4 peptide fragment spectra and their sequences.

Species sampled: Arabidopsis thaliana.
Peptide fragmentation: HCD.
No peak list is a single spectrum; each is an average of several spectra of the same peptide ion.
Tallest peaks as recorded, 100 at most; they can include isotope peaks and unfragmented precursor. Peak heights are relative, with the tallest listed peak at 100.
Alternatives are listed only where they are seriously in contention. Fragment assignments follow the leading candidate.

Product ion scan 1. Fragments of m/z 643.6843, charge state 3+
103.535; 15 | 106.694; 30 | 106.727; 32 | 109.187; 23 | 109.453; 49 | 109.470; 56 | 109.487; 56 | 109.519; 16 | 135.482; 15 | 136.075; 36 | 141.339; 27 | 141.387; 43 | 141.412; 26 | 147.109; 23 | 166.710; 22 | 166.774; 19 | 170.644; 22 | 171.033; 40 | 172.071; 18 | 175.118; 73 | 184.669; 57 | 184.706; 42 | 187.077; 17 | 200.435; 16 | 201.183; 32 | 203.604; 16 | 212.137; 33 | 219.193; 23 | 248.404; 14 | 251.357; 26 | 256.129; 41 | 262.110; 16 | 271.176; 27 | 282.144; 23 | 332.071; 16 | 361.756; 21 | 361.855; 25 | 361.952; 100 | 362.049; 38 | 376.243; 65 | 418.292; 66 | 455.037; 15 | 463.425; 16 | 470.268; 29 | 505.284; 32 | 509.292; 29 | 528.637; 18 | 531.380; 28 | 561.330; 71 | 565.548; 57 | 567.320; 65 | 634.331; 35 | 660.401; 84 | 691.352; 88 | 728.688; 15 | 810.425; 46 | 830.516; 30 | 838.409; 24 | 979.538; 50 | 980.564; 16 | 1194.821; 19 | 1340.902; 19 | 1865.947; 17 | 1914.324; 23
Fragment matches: y(1)+ = 175.118 | y(2)-NH3+ = 271.176 | b(1)+ = 376.243 | b(2)+ = 505.284 | y(5)+ = 561.330 | b(3)+ = 634.331 | y(6)+ = 660.401 | b(4)+ = 691.352 | a(5)+ = 810.425 | y(8)+ = 830.516 | b(5)+ = 838.409
Putative IDs:
1) [iTRAQ8plex]-AEEGFFNGLVSSVIR: confident, 99%
Protein's organism: Arabidopsis thaliana | Order not fixed by the main ion series: F6-N7, G8-L9, S11-I14

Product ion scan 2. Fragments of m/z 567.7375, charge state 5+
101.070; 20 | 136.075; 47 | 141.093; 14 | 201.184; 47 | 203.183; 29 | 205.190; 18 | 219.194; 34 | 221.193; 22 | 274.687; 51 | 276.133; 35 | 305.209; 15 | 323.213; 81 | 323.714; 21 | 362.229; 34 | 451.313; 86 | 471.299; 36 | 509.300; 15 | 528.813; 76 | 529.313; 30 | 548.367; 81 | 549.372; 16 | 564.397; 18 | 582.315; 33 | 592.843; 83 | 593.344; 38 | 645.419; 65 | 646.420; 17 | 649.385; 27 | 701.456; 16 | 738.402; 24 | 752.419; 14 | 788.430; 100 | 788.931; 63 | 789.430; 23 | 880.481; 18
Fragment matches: immonium Q = 101.070 | immonium Y = 136.075 | y(2)++ = 274.687 | internal FQ = 276.133 | tag ion = 305.209 | y(3)++ = 323.213 | y(3)++ M+1 = 323.714 | b(1)+ = 362.229 | y(1)+ = 451.313 | b(3)++ = 471.299 | b(2)+ = 509.300 | b(4)++ = 528.813 | b(4)++ M+1 = 529.313 | y(2)+ = 548.367 | y(2)+ M+1 = 549.372 | b(5)++ = 592.843 | b(5)++ M+1 = 593.344 | y(3)+ = 645.419 | y(3)+ M+1 = 646.420 | b(6)++ = 649.385 | b(8)++ = 788.430 | b(8)++ M+1 = 788.931 | b(8)++ M+2 = 789.430
Putative IDs:
1) [iTRAQ8plex]-GFK[iTRAQ8plex]DQIYDIFQLLPPK[iTRAQ8plex]: confident, 99%
Order not fixed by the main ion series: Y7-D8, I9-L13

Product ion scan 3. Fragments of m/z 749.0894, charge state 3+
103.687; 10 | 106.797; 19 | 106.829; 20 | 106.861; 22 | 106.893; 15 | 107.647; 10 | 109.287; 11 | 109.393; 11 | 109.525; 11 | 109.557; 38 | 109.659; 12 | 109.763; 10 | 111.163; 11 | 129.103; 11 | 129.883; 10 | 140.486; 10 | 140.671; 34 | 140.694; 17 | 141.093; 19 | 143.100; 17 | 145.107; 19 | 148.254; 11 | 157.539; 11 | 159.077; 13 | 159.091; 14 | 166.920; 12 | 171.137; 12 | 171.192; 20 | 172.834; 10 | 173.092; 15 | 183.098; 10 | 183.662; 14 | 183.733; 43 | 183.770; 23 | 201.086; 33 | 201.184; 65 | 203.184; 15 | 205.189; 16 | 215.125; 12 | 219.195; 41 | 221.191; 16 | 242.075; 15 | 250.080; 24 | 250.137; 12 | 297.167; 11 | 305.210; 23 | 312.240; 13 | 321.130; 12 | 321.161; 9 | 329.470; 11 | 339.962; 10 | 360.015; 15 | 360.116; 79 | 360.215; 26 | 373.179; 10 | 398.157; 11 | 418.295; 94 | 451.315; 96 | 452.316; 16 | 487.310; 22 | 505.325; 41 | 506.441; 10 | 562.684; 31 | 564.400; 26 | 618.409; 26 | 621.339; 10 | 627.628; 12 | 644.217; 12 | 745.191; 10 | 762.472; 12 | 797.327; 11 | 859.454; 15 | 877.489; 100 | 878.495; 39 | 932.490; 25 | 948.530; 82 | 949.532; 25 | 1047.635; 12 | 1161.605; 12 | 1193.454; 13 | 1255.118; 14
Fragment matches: tag ion = 305.210 | b(1)+ = 418.295 | y(1)+ = 451.315 | y(1)+ M+1 = 452.316 | b(2)-H2O+ = 487.310 | b(2)+ = 505.325 | y(2)+ = 564.400 | b(3)+ = 618.409 | b(5)+ = 762.472 | b(6)+ = 877.489 | b(6)+ M+1 = 878.495 | b(7)+ = 948.530 | b(7)+ M+1 = 949.532
Putative IDs:
1) [iTRAQ8plex]-ISIGSDAVSAAEEFIK[iTRAQ8plex]: confident, 99%
Protein's organism: Arabidopsis thaliana | Order not fixed by the main ion series: G4-S5, V8-F14

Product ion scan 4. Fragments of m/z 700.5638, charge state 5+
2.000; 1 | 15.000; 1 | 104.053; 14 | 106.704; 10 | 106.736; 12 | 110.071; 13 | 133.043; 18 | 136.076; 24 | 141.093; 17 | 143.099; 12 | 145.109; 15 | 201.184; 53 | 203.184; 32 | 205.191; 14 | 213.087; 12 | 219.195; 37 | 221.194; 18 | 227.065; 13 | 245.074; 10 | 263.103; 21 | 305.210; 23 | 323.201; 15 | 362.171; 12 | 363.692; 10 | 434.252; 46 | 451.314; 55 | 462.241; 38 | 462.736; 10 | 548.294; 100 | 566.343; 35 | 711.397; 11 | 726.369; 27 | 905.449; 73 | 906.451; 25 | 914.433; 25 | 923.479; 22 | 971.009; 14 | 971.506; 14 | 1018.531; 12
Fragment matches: immonium M = 104.053 | immonium C(cam) = 133.043 | immonium Y = 136.076 | internal PD = 213.087 | internal ED-H2O = 227.065 | internal ED = 245.074 | internal FD = 263.103 | tag ion = 305.210 | internal VFD = 362.171 | y(3)++ = 363.692 | b(1)+ = 434.252 | y(1)+ = 451.314 | b(2)+ = 548.294 | y(2)+ = 566.343 | internal DK[iTRAQ8plex]Y = 711.397 | y(3)+ = 726.369 | b(5)+ = 905.449 | b(5)+ M+1 = 906.451 | y(5)+ = 914.433 | internal PDK[iTRAQ8plex]YD = 923.479 | b(11)++ = 971.009 | b(11)++ M+1 = 971.506 | b(6)+ = 1018.531
Putative IDs:
1) [iTRAQ8plex]-ENIEDLPDK[iTRAQ8plex]YDVVFDAIGMC[Carbamidomethyl]DK[iTRAQ8plex]: probable, 90%
Protein's organism: Arabidopsis thaliana | Order not fixed by the main ion series: I3-D5, P7-D11, V12-I17, G18-M19